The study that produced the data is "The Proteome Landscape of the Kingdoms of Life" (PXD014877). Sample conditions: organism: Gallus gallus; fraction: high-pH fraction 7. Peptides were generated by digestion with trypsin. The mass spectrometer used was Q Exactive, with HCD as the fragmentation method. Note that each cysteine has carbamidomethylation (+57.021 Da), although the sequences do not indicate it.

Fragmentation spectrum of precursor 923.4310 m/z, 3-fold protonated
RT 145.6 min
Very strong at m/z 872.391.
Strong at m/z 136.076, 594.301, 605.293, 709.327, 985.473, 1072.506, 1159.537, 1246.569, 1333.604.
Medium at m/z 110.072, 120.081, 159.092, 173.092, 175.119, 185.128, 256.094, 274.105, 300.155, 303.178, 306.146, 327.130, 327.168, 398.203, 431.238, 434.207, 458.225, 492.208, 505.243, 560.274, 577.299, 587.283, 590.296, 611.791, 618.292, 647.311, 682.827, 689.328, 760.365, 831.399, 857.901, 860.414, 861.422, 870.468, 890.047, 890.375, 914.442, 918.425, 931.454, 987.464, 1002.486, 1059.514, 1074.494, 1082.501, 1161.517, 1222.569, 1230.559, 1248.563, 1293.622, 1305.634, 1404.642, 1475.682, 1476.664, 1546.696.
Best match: LADSAFPSAAAGYAAASSSSLYDYQQR - 99%
Modified residues: none
Calculated mass: 2767.2726 Da
Precursor error: -0.5 ppm
Bonds covered: 22 of 26
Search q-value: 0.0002
Protein: RNA-binding protein 14 (RBM14, A0A8V0X366)
Residues: 221-247
Precursor neutral mass: 2767.271 Da
Stretches of unproven order: L1-A2, S4-A5, P7-A9
Peak labels:
  175.12 y1
  303.18 y2
  431.24 y3
  594.30 y4
  709.33 y5
  872.39 y6
  985.47 y7
  1072.51 y8
  1159.54 y9
  1246.57 y10
  1333.60 y11
  1404.64 y12
  1475.68 y13
  1082.50 y21^2+
  185.13 b2
  300.16 b3
  458.23 b5
  605.29 b6
  860.41 b9
  931.45 b10
  1002.49 b11
  1059.51 b12
  1222.57 b13
  1293.62 b14
  587.28 b6-H2O
  577.30 a6
  256.09 ADS-H2O internal
  274.11 ADS internal
  306.15 SAF internal
  327.17 PSAA internal
  398.20 PSAAA internal
  120.08 imm F
  136.08 imm Y
  861.42 b9 13C